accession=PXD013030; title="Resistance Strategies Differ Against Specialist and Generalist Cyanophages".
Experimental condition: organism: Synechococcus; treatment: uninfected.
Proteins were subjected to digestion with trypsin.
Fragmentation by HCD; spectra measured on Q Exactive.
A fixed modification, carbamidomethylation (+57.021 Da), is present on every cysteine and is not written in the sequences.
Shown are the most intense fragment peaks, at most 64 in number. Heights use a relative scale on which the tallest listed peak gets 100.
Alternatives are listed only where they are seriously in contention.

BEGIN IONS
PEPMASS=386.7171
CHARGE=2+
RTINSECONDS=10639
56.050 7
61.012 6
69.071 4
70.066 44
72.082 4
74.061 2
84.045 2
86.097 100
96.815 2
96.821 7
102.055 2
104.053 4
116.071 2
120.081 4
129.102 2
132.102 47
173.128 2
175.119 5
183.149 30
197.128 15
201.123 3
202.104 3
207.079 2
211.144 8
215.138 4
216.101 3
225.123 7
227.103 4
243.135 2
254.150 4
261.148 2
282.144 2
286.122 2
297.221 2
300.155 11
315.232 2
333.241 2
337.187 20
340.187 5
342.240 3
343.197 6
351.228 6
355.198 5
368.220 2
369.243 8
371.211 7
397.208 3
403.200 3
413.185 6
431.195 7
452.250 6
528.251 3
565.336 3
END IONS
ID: ELGMPII
Confidence: 0.85
Not ruled out: none
Precursor error: -0.5 ppm; Bond coverage: 5 of 6; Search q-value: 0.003; Specificity: one end was not made by the enzyme
Peaks accounted for: 132.102 -> y1 | 342.240 -> y3 | 243.135 -> b2 | 300.155 -> b3 | 431.195 -> b4 | 528.251 -> b5 | 225.123 -> b2-H2O | 282.144 -> b3-H2O | 413.185 -> b4-H2O | 102.055 -> a1 | 215.138 -> a2 | 403.200 -> a4 | 183.149 -> int(PI-CO) | 211.144 -> int(PI) | 286.122 -> int(GMP) | 70.066 -> immonium P | 84.045 -> immonium E-H2O | 86.097 -> immonium L/I | 104.053 -> immonium M